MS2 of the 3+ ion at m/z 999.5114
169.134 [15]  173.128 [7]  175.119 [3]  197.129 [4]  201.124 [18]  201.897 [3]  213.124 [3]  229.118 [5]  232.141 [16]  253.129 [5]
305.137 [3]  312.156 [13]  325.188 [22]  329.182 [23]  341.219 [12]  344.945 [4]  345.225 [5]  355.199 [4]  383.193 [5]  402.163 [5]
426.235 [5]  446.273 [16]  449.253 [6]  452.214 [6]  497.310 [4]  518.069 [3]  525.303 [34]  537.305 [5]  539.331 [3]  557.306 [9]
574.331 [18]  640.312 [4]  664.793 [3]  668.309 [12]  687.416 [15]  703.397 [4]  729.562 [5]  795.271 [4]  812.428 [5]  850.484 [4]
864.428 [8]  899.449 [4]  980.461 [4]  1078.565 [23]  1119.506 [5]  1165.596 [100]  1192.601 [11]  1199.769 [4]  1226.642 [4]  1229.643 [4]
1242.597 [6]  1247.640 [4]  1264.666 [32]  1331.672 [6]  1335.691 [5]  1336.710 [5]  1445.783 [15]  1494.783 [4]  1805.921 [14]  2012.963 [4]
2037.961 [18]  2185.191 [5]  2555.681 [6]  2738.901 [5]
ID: TVQPVPMGPDGLPVDASAVSNNYIQTLGR
Estimated probability: 99%
Modifications: none | Intensity explained: 65% | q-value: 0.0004 | Observed mass: 2995.512 Da | Residues the ladder does not order: T1-V2, P6-L12, P13-S17
Peak identities:
169.134 → internal PV-CO
173.128 → a2+
175.119 → y1+
197.129 → internal PV
201.124 → b2+
232.141 → y2+
312.156 → b3-NH3+
325.188 → internal VQP
329.182 → b3+
345.225 → y3+
383.193 → internal PDGL
426.235 → b4+
446.273 → y4+
497.310 → a5+
525.303 → b5+
557.306 → y5-NH3+
574.331 → y5+
687.416 → y6+
850.484 → y7+
1078.565 → y9+
1165.596 → y10+
1192.601 → b12+
1247.640 → y11-NH3+
1264.666 → y11+
1335.691 → y12+

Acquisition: Organism(s): Mus musculus. Experimental condition: material: RNA pull-down eluate from differentiated neuronal cell lysate; extract: desthiobiotinylated RNA affinity purification. Digestion protease: trypsin. Source instrument: Q Exactive HF. Peaks come from MaxQuant's processed lists, in which most multiply charged fragments are given as 1+.